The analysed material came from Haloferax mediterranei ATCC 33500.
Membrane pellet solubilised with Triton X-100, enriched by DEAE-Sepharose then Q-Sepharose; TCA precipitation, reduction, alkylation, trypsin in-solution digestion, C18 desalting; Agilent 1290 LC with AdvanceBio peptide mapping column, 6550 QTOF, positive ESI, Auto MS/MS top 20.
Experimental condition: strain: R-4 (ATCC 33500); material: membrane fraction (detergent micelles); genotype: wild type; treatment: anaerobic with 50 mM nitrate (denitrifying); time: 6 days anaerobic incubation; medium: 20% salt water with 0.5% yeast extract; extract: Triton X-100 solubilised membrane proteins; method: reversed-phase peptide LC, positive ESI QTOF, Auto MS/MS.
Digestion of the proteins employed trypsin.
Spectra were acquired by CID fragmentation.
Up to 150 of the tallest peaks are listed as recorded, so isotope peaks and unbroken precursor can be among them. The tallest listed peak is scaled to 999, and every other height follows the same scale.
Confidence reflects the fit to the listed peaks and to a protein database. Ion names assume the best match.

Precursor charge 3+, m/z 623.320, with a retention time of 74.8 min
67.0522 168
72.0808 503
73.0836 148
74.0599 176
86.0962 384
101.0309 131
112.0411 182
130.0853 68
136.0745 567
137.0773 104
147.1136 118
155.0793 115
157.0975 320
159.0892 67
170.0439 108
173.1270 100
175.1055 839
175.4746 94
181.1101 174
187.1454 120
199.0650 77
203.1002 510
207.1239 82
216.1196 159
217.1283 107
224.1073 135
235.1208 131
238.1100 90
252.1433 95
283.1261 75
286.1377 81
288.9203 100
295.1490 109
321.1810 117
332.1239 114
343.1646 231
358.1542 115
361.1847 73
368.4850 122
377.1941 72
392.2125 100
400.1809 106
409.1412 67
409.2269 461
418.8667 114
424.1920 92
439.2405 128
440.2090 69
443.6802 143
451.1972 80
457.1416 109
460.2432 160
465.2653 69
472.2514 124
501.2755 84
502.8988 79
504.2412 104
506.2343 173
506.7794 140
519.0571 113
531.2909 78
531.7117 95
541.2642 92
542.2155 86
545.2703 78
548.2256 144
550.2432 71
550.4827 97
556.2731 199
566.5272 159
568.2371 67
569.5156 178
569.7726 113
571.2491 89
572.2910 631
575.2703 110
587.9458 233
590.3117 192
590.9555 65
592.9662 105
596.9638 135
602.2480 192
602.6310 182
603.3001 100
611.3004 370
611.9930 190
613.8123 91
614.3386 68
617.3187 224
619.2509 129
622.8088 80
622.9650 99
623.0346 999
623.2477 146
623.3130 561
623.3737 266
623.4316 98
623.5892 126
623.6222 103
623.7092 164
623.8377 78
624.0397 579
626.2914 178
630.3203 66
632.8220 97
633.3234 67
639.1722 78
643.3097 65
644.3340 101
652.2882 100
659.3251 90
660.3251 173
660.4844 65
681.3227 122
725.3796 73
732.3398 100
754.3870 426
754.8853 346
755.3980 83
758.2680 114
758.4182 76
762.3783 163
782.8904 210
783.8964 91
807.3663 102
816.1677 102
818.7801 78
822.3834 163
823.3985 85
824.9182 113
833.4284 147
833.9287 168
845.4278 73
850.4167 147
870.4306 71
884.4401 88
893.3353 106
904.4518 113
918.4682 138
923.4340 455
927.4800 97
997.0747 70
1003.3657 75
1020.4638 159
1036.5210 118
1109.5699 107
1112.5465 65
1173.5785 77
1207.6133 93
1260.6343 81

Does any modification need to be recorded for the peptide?
None to report.

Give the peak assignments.
409.2269 [y3 +PHR]; 572.2910 [y4 +Y]; 659.3251 [y5 +S]; 822.3834 [y6 +Y]; 923.4340 [y7 +T]; 1036.5210 [y8 +L]; 754.3870 [y13++]; 782.8904 [y14++ +G]; 833.4284 [y15++ +T]; 203.1002 [b2 +TT]; 295.1490 [y2-NH3]; 545.2703 [y9-H2O++]; 824.9182 [y15-NH3++]; 286.1377 [b3-H2O]; 343.1646 [b4-H2O]; 440.2090 [b5-H2O]; 927.4800 [b10-H2O]; 74.0599 [a1]; 175.1055 [a2]; 617.3187 [precursor-H2O+++]; 623.3130 [precursor+++]; 472.2514 [internal-PFGVA]; 72.0808 [immonium V]; 86.0962 [immonium L/I]; 136.0745 [immonium Y]; 137.0773 [immonium Y M+1]; 754.8853 [y13++ M+1]; 833.9287 [y15++ M+1]

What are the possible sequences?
{"TTTGPFGVALTYSYPHR": "strong"}

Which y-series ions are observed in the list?
y3, y4, y5, y6, y7, y8, y13, y14 and y15.